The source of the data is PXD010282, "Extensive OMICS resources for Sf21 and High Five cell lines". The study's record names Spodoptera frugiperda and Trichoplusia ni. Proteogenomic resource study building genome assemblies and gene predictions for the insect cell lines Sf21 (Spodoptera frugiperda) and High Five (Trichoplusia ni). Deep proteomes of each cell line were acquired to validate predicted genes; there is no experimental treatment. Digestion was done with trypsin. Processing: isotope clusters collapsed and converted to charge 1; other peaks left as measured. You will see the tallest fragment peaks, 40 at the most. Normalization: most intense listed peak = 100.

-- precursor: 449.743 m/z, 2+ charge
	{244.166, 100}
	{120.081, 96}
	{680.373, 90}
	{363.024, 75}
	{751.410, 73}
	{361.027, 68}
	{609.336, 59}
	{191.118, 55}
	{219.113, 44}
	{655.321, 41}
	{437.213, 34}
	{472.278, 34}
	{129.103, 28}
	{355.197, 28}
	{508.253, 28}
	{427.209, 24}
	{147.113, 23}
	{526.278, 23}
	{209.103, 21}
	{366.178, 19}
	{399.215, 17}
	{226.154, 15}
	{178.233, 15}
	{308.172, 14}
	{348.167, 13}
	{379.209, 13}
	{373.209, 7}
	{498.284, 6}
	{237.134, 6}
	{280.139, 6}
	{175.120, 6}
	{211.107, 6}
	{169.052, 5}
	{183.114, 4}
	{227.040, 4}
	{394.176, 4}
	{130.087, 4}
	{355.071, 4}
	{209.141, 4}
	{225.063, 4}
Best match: FAAHVEPK 99%
Mods: none; Calculated mass: 897.4709 Da; Matched intensity: 80%; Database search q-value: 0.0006; Stretches of unproven order: none
Peak assignments: 244.166 y2, 120.081 imm F, 680.373 y6, 751.410 y7, 609.336 y5, 191.118 a2, 219.113 b2, 655.321 b6, 437.213 internal-AHVE, 472.278 y4, 129.103 y1-H2O, 355.197 y3-H2O, 427.209 b4, 147.113 y1, 526.278 b5, 209.103 internal-AH, 366.178 internal-HVE, 399.215 a4, 226.154 y2-H2O, 308.172 internal-AHV, 348.167 internal-HVE-H2O, 379.209 internal-AAHV, 373.209 y3, 498.284 a5, 237.134 internal-HV, 280.139 internal-AAH, 130.087 y1-NH3, 209.141 internal-HV-CO